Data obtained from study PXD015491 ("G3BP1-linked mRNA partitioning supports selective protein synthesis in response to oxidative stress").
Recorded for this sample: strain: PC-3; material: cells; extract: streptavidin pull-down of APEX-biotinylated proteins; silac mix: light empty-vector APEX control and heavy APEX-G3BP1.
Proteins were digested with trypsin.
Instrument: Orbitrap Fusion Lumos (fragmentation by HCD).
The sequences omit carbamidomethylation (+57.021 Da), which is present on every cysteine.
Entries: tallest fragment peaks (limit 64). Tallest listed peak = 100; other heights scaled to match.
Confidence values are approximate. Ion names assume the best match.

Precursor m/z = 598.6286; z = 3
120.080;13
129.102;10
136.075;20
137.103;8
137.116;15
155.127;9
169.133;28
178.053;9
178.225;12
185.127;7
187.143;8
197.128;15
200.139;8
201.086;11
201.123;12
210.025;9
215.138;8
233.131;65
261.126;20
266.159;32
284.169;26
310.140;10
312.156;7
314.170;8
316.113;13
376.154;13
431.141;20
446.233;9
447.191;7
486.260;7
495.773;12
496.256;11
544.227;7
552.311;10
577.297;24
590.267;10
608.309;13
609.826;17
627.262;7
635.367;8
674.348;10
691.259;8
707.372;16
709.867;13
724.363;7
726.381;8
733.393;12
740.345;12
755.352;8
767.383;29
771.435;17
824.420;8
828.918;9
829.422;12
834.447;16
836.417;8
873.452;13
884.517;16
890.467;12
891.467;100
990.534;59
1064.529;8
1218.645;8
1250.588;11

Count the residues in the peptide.
Number of residues: 16.

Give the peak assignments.
155.13 (y(1)), 284.17 (y(2)), 496.26 (y(4)), 733.39 (y(6)), 834.45 (y(7)), 891.47 (y(8)), 446.23 (y(8) 2+), 990.53 (y(9)), 495.77 (y(9) 2+), 552.31 (y(10) 2+), 1218.65 (y(11)), 609.83 (y(11) 2+), 674.35 (y(12) 2+), 709.87 (y(13) 2+), 767.38 (y(14) 2+), 261.13 (b(2)), 376.15 (b(3)), 447.19 (b(4)), 691.26 (b(6)), 137.12 (y(1)-H2O), 266.16 (y(2)-H2O), 873.45 (y(8)-H2O), 197.13 (b(2)-CH4SO), 312.16 (b(3)-CH4SO), 627.26 (b(6)-CH4SO), 740.35 (b(7)-CH4SO), 233.13 (a(2)), 577.30 (precursor-CH4SO 3+), 201.09 (int AE), 316.11 (int DAE), 431.14 (int DAED)

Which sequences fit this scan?
M(+15.99)LDAEDIVGTAR(+10.01)PDEK(+8.01)
Confidence in the match: 0.99

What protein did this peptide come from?
Alpha-actinin-1 (ACTN1, P12814), residues 221 to 236.

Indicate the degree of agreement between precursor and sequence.
The calculated m/z equals 598.6283; accordingly, the error equals +0.4 ppm.

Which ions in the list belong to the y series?
y1, y2, y4, y6, y7, y8, y9, y10, y11, y12, y13 and y14.